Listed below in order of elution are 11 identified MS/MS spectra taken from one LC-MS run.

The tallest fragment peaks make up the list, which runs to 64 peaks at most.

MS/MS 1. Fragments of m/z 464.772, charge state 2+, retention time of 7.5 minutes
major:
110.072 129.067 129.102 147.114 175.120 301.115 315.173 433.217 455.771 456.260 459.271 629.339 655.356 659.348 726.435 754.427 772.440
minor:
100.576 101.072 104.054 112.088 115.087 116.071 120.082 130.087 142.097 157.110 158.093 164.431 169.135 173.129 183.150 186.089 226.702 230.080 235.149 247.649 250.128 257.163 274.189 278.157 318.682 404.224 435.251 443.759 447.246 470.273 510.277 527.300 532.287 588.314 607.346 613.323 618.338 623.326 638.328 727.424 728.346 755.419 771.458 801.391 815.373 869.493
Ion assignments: 175.120: y1 +R, 274.189: y2 +V, 459.271: y4 +GQ, 588.314: y5 +E, 659.348: y6 +A, 772.440: y7 +L, 470.273: b4, 527.300: b5 +G, 655.356: b6 +Q, 754.427: b7 +V, 157.110: y1-18, 158.093: y1-17, 257.163: y2-17, 638.328: b6-17, 726.435: a7, 455.771: precursor-18^2, 456.260: precursor-17^2, 101.072: Imm-Q, 112.088: Imm-R-17
Peptide matches:
- RLAEGQVR (near certain, 99%)
Species: Nitratidesulfovibrio vulgaris
Order not shown by the fragments: none
Looks chimeric with: AGGDPVGNSR, charge 2, m/z 465.23; its peaks: 129.067: b2, 186.089: b3, 301.115: b4, 433.217: y4, 532.287: y5, 629.339: y6, 801.391: y8

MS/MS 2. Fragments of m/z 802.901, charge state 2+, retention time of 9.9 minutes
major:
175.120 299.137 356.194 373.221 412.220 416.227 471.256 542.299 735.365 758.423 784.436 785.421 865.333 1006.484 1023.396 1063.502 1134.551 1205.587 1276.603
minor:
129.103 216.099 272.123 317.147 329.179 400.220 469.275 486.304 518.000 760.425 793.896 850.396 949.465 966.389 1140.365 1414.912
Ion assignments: 175.120: y1 +R, 735.365: y7, 850.396: y8 +D, 949.465: y9 +V, 1006.484: y10 +G, 1063.502: y11 +G, 1134.551: y12 +A, 1205.587: y13 +A, 1276.603: y14 +A, 329.179: b3 +KAE, 400.220: b4 +A, 471.256: b5 +A, 542.299: b6 +A, 793.896: precursor-18^2
Peptide matches:
- KAEAAAGGVDTGEVSSR (near certain, 99%)
Species: Nitratidesulfovibrio vulgaris
Order not shown by the fragments: K1-E3, T11-S16

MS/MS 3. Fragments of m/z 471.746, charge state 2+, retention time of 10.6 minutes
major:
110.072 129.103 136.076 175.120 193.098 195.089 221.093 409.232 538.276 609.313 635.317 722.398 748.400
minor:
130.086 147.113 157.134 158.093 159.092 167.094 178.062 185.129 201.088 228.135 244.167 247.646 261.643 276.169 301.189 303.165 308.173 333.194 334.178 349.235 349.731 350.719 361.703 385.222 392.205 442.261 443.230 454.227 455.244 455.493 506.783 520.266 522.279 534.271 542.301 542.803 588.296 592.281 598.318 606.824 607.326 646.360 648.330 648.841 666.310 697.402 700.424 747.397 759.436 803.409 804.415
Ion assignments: 147.113: y1 +K, 333.194: y2 +W, 534.271: y5 +GSG, 635.317: y6 +T, 748.400: y7 +I, 443.230: y8^2 +H, 195.089: b2 +GH, 308.173: b3 +I, 129.103: y1-18, 130.086: y1-17, 592.281: b7-18, 167.094: a2, 110.072: Imm-H, 159.092: Imm-W
Peptide matches:
- GHITGSGWK (very likely, 95%)
Species: Nitratidesulfovibrio vulgaris
Order not shown by the fragments: G5-G7
Looks chimeric with: GYIAEPHR, charge 2, m/z 471.74; its peaks: 175.120: y1, 221.093: b2, 334.178: b3, 409.232: y3, 538.276: y4, 609.313: y5, 722.398: y6

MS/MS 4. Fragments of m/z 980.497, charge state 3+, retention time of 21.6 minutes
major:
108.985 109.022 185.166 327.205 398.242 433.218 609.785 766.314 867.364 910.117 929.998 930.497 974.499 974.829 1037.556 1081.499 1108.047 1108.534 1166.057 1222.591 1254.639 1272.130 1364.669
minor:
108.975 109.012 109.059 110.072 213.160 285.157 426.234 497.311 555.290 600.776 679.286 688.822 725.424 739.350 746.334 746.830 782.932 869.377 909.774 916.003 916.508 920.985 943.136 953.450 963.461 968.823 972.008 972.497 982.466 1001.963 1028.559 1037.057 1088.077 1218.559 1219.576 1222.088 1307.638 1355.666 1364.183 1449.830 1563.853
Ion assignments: 433.218: y4, 679.286: y6 +MD, 766.314: y7 +S, 867.364: y8 +T, 1081.499: y10 +TL, 1218.559: y11 +H, 609.785: y11^2, 688.822: y13^2 +AS, 746.334: y14^2 +D, 1108.047: y21^2, 1222.088: y23^2 +ID, 1364.183: y26^2 +NAV, 909.774: y26^3, 213.160: b2 +IV, 327.205: b3 +N, 398.242: b4 +A, 497.311: b5 +V, 725.424: b7 +ID, 1563.853: b15, 929.998: b18^2 +ASH, 1037.057: b20^2 +TL, 600.776: y11-18^2, 1355.666: y26-17^2, 920.985: b18-18^2, 972.008: b19-17^2, 1028.559: b20-17^2, 185.166: a2, 974.499: precursor-18^3, 974.829: precursor-17^3, 285.157: int VNA, 110.072: Imm-H, 746.830: y14^2 M+1, 910.117: y26^3 M+1, 930.497: b18^2 M+1, 1037.556: b20^2 M+1, 1222.591: y23^2 M+1
Peptide matches:
- IVNAVIDGRPAKVDDASHTLTSMDGNSR (very likely, 90%)
Species: Nitratidesulfovibrio vulgaris
Order not shown by the fragments: I1-V2, I6-D7, G8-D14, A16-S17, T19-L20, M23-D24, G25-R28

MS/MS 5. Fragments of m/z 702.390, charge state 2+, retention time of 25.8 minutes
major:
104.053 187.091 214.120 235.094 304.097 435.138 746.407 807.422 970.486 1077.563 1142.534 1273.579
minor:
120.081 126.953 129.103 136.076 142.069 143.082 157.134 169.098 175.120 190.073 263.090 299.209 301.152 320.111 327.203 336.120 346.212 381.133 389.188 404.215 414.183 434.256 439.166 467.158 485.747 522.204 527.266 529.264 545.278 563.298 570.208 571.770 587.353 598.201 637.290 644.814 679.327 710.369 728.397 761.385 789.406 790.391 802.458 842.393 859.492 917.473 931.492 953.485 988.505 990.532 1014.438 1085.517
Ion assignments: 346.212: y4, 746.407: y8, 859.492: y9 +I, 990.532: y10 +M, 1077.563: y11 +S, 143.082: b2 +AA, 214.120: b3 +A, 327.203: b4 +L, 545.278: b6 +SM, 129.103: y1-18, 728.397: y8-18, 527.266: b6-18, 299.209: a4, 301.152: int TGAA, 529.264: int PTTTGA, 104.053: Imm-M
Peptide matches:
- AAALSMIPTTTGAAK (near certain, 99%)
Species: Nitratidesulfovibrio vulgaris
Order not shown by the fragments: P8-T11, G12-K15
Looks chimeric with: MMGDYPFEMRK, charge 2, m/z 702.81; its peaks: 263.090: b2, 320.111: b3, 434.256: y3, 435.138: b4, 563.298: y4, 598.201: b5, 710.369: y5, 807.422: y6, 970.486: y7, 1085.517: y8, 1142.534: y9, 1273.579: y10

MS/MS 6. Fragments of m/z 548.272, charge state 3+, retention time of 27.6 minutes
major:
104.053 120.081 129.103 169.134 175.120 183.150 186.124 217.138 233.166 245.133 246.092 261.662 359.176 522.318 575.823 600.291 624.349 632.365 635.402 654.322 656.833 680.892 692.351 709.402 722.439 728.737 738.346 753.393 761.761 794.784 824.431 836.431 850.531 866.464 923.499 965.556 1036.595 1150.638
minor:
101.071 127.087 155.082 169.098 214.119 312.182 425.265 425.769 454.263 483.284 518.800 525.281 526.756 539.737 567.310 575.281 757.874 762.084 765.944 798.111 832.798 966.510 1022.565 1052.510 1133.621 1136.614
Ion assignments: 175.120: y1 +R, 575.281: y5, 738.346: y6 +Y, 1052.510: y9 +GEK, 526.756: y9^2, 600.291: y10^2 +F, 656.833: y11^2 +L, 692.351: y12^2 +A, 757.874: y13^2 +M, 101.071: a2, 104.053: Imm-M, 120.081: Imm-F
Peptide matches:
- GAMALFGEKYGDEVR (very likely, 90%)
Species: Nitratidesulfovibrio vulgaris
Order not shown by the fragments: G1-A2, G7-K9, G11-V14
Looks chimeric with: IMNVVGRPVDELGPINADKSLPIHR, charge 5, m/z 548.91; its peaks: 245.133: b2, 312.182: y2, 359.176: b3, 425.265: y3, 522.318: y4, 635.402: y5, 722.439: y6, 850.531: y7, 965.556: y8, 1036.595: y9, 1150.638: y10

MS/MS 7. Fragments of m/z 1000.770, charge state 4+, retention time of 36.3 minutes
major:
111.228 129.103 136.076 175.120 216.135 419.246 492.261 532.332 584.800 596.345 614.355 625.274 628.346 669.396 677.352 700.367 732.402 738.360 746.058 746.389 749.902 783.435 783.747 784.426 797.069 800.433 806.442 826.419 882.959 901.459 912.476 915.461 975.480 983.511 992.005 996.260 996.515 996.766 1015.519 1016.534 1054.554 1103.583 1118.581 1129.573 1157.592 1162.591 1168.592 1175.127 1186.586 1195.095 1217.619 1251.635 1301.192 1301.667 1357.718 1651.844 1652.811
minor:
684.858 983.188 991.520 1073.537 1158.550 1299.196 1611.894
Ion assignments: 175.120: y1 +R, 419.246: y3 +LM, 532.332: y4 +I, 669.396: y5 +H, 783.435: y6 +N, 912.476: y7 +E, 983.511: y8 +A, 492.261: y8^2, 1054.554: y9 +A, 1168.592: y10 +N, 584.800: y10^2, 684.858: y12^2 +SI, 1651.844: y15 +PAD, 826.419: y15^2, 882.959: y16^2 +I, 1015.519: y18^2 +HQ, 677.352: y18^3, 1195.095: y21^2 +PFD, 797.069: y21^3, 1251.635: y22^2 +I, 1301.192: y23^2 +V, 1357.718: y24^2 +I, 1129.573: y29^3, 1162.591: y30^3 +V, 614.355: b6, 800.433: b7 +W, 915.461: b8 +D, 1158.550: b10 +NE, 700.367: b12^2 +KI, 749.902: b13^2 +V, 1611.894: b14 +I, 806.442: b14^2, 1118.581: b19^2, 746.058: b19^3, 1175.127: b20^2 +I, 783.747: b20^3, 1186.586: y21-17^2, 596.345: b6-18, 996.260: precursor-18^4, 996.515: precursor-17^4, 216.135: int SK, 625.274: int PFDHQ, 738.360: int PFDHQI, 746.389: b19^3 M+1, 996.766: precursor-17^4 M+1
Peptide matches:
- EGISKVWDNEKIVIPFDHQIPADSINAAENHILMR (near certain, 99%)
Species: Methanococcus maripaludis
Order not shown by the fragments: E1-K5, N9-E10, P15-D17, H18-Q19, P21-D23, S24-I25, L33-M34

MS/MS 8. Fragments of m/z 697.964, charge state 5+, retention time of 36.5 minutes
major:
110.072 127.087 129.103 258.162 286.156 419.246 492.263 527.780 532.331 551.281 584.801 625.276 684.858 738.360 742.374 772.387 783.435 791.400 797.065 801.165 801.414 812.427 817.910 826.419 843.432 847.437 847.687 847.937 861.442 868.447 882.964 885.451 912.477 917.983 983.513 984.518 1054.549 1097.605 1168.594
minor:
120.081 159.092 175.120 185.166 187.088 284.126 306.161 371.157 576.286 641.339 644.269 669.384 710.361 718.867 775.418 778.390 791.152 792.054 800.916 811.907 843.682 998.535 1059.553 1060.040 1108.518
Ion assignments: 175.120: y1 +R, 306.161: y2 +M, 419.246: y3 +L, 532.331: y4 +I, 669.384: y5 +H, 783.435: y6 +N, 912.477: y7 +E, 983.513: y8 +A, 492.263: y8^2, 1054.549: y9 +A, 527.780: y9^2, 1168.594: y10 +N, 584.801: y10^2, 641.339: y11^2 +I, 684.858: y12^2 +S, 742.374: y13^2 +D, 826.419: y15^2 +PA, 551.281: y15^3, 882.964: y16^2 +I, 797.065: y21^3, 286.156: b2 +VW, 644.269: b5 +DNE, 885.451: b7 +KI, 984.518: b8 +V, 1097.605: b9 +I, 861.442: b14^2, 917.983: b15^2 +I, 576.286: y10-17^2, 817.910: y15-17^2, 258.162: a2, 284.126: int PAD, 371.157: int PADS, 625.276: int PFDHQ, 738.360: int PFDHQI, 110.072: Imm-H, 120.081: Imm-F, 159.092: Imm-W
Peptide matches:
- VWDNEKIVIPFDHQIPADSINAAENHILMR (near certain, 99%)
Species: Methanococcus maripaludis
Order not shown by the fragments: V1-W2, D3-E5, K6-I7, P10-Q14, P16-A17

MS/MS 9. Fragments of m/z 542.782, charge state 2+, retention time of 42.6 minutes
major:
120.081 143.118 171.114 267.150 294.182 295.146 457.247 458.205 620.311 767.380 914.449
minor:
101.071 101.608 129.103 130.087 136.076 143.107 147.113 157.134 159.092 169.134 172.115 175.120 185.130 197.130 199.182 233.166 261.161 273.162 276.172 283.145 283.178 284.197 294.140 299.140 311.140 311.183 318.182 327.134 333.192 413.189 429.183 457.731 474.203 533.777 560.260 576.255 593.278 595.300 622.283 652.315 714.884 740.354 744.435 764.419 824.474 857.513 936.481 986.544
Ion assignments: 147.113: y1 +K, 294.182: y2 +F, 457.247: y3 +Y, 620.311: y4 +Y, 767.380: y5 +F, 914.449: y6 +F, 457.731: y6^2, 171.114: b2 +GL, 318.182: b3 +F, 129.103: y1-18, 130.087: y1-17, 276.172: y2-18, 143.118: a2, 533.777: precursor-18^2, 233.166: int LF-28, 261.161: int LF, 267.150: int FF-28, 283.145: int FY-28, 295.146: int FF, 299.140: int YY-28, 311.140: int FY, 327.134: int YY, 474.203: int FYY, 120.081: Imm-F, 136.076: Imm-Y, 172.115: b2 M+1
Peptide matches:
- GLFFYYFK (near certain, 99%)
Species: Nitratidesulfovibrio vulgaris
Order not shown by the fragments: G1-L2

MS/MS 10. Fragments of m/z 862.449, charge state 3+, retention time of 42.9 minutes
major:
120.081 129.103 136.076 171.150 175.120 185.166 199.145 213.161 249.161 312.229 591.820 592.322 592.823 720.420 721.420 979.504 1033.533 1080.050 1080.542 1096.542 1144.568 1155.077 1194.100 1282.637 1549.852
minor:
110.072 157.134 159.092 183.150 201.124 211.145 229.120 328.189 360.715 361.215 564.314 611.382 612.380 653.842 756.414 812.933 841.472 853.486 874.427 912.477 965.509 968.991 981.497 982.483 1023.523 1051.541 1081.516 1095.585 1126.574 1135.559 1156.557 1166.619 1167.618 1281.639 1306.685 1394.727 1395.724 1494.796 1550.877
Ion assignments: 175.120: y1 +R, 1033.533: y8, 874.427: y15^2, 979.504: y17^2 +PI, 1051.541: y19^2 +GS, 1080.050: y20^2 +G, 1144.568: y21^2 +E, 1194.100: y22^2 +V, 199.145: b2 +VV, 1135.559: y21-18^2, 171.150: a2, 328.189: int VVE, 120.081: Imm-F, 1080.542: y20^2 M+1
Peptide matches:
- VVVEGGSPIGTIRDGDGVFFFNFR (very likely, 90%)
Species: Nitratidesulfovibrio vulgaris
Order not shown by the fragments: G6-S7, P8-I9, G10-D16, G17-F23
Looks chimeric with: VIVLDAIYDRFIER, charge 2, m/z 861.49; its peaks: 213.161: b2, 312.229: b3, 564.314: y4, 611.382: b6, 720.420: y5

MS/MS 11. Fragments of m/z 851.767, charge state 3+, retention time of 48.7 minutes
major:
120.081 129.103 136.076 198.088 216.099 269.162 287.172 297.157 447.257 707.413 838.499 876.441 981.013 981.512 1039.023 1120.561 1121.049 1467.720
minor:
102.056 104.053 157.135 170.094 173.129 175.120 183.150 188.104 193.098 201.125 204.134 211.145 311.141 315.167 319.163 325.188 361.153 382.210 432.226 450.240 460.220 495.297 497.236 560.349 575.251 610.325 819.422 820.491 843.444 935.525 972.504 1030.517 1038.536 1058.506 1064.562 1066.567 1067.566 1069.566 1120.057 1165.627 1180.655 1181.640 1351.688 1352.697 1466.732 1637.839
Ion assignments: 204.134: y2 +GK, 319.163: y3 +D, 447.257: y4 +K, 560.349: y5 +I, 707.413: y6 +F, 820.491: y7 +I, 935.525: y8 +D, 1066.567: y9 +M, 1165.627: y10 +V, 1351.688: y12 +GE, 1466.732: y13 +D, 981.013: y18^2, 1038.536: y19^2 +D, 1120.057: y20^2 +Y, 216.099: b3 +GGT, 315.167: b4 +V, 129.103: y1-18, 972.504: y18-17^2, 198.088: b3-18, 297.157: b4-18, 460.220: b5-18, 575.251: b6-18, 188.104: a3, 287.172: a4, 173.129: int TV-28, 183.150: int PL-28, 201.125: int TV, 211.145: int PL, 325.188: int PLN, 382.210: int PLNG, 495.297: int PLNGI, 610.325: int PLNGID, 102.056: Imm-E, 104.053: Imm-M, 120.081: Imm-F, 136.076: Imm-Y, 1067.566: y9 M+1, 1352.697: y12 M+1
Peptide matches:
- GGTVYDPLNGIDGEVMDIFIKDGK (very likely, 90%)
Species: Methanococcus maripaludis
Order not shown by the fragments: G1-T3, P7-I11, G13-E14, G23-K24

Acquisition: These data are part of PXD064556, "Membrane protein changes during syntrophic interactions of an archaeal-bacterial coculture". Species listed for the study: Nitratidesulfovibrio vulgaris str. Hildenborough and Methanococcus maripaludis S2. The sample: material: whole cells; medium: CCMA medium, anaerobic, 37 °C; time: stationary phase. For digestion, trypsin was used. The peptide ions were fragmented by HCD; the mass spectrometer was Orbitrap Exploris 480.